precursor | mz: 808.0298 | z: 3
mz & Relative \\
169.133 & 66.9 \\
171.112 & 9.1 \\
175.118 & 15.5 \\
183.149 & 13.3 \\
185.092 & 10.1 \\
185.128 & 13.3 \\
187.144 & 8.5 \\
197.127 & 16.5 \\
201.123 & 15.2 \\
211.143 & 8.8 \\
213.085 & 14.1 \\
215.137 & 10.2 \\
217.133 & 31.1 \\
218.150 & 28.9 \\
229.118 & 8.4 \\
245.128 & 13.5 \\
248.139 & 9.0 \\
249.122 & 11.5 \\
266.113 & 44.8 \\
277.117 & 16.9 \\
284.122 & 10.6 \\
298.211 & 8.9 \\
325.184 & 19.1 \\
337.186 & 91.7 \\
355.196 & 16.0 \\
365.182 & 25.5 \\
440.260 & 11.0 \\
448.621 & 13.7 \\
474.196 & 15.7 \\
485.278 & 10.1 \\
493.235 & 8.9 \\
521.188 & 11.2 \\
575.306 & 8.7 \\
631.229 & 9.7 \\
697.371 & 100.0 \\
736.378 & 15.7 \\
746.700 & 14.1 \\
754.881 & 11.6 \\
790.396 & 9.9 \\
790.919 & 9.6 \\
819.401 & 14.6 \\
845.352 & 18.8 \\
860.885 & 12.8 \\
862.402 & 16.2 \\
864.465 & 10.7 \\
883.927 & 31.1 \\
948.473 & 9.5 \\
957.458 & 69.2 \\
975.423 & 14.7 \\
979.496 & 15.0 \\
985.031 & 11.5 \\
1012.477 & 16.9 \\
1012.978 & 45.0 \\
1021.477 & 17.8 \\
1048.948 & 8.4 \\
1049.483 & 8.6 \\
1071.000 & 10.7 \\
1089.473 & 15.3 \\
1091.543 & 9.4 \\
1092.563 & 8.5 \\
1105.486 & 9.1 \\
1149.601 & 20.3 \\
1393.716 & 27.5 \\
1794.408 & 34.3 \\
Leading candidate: IDPFGGDPFKGSDPFASDCFFR, probability 90%
Modifications: none
Elemental formula: C112H152N26O33S
Calculated monoisotopic mass: 2421.0736 Da
Error: -2.5 ppm
Intensity explained: 9%
Bonds covered: 7 of 21
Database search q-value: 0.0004
From protein: Epidermal growth factor receptor substrate 15 (EPS15, P42566)
Residues: 639-660
Observed mass: 2421.068 Da
Order not shown by the fragments: I1-D2, G5-D7, P8-D13, P14-F15, A16-F21
Interpreted peaks:
* 845.352 = y7
* 175.118 = y1
* 1089.473 = y9
* 201.123 = a2
* 975.423 = y18++
* 860.885 = y15++
* 1048.948 = y19++
* 229.118 = b2

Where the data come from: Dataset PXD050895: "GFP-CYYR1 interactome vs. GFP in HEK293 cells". Sample origin: Homo sapiens. Sample details: strain: HEK293; material: cell lysate; extract: GFP-Trap affinity pull-down. Proteolysis was carried out with trypsin. The peptide ions were fragmented by HCD; the mass spectrometer was Q Exactive HF-X.